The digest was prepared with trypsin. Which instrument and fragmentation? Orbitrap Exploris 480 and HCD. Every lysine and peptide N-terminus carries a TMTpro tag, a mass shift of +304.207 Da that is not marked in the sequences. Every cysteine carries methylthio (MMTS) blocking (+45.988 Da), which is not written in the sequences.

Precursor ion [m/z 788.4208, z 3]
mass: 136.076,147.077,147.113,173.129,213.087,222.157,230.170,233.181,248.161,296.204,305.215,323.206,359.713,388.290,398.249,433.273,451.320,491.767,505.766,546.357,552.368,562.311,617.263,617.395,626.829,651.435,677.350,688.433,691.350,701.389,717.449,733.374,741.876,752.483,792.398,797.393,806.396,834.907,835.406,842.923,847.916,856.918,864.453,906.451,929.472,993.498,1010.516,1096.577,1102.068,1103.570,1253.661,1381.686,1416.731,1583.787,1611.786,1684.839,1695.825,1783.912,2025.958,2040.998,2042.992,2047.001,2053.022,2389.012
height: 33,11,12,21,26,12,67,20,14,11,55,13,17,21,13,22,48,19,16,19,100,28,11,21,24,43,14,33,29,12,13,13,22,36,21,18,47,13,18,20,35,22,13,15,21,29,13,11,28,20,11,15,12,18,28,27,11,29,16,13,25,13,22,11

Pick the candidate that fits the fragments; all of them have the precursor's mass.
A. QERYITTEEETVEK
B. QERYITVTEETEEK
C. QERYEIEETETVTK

Option C. Counting the matched b and y ions gives 9 for A, 5 for B and 17 for C.

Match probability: 0.99
Peak assignments: immonium Y (136.076) | intact tag (305.215) | b3^2 (359.713) | b1 (433.273) | y1 (451.320) | b5^2 (505.766) | y2 (552.368) | b2 (562.311) | b7^2 (626.829) | y3 (651.435) | b8^2 (691.350) | b3-NH3 (701.389) | b9^2 (741.876) | y4 (752.483) | b10-H2O^2 (797.393) | b10^2 (806.396) | b11-H2O^2 (847.916) | b11^2 (856.918) | b4-NH3 (864.453) | b12^2 (906.451) | b5-NH3 (993.498) | b5 (1010.516) | b8 (1381.686) | a10 (1583.787) | b10 (1611.786)